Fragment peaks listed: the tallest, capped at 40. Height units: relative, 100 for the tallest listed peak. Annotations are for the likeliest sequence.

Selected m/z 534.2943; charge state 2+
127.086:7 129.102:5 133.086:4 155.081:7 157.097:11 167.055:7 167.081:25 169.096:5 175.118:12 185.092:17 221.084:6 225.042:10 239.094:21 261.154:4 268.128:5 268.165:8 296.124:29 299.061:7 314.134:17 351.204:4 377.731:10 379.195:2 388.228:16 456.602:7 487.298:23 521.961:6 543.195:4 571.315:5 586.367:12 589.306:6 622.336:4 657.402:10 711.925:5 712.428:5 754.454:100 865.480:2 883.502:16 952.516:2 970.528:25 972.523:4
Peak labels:
| m/z | ion |
|---|---|
| 175.118 | y(1)+ +R |
| 388.228 | y(4)+ +AAA |
| 487.298 | y(5)+ +V |
| 586.367 | y(6)+ +V |
| 657.402 | y(7)+ +A |
| 754.454 | y(8)+ +P |
| 377.731 | y(8)++ |
| 883.502 | y(9)+ +E |
| 970.528 | y(10)+ +S |
| 185.092 | b(2)+ +PS |
| 314.134 | b(3)+ +E |
| 865.480 | y(9)-H2O+ |
| 952.516 | y(10)-H2O+ |
| 167.081 | b(2)-H2O+ |
| 296.124 | b(3)-H2O+ |
| 157.097 | a(2)+ |
| 169.096 | internal-PA |
| 268.165 | internal-PAV |
Peptide call: PSEPAVVAAAR (99%)
Formula: C46H78N14O15 | Organism: Homo sapiens | Residues the ladder does not order: none

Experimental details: Derived from Homo sapiens. Acquired with HCD fragmentation.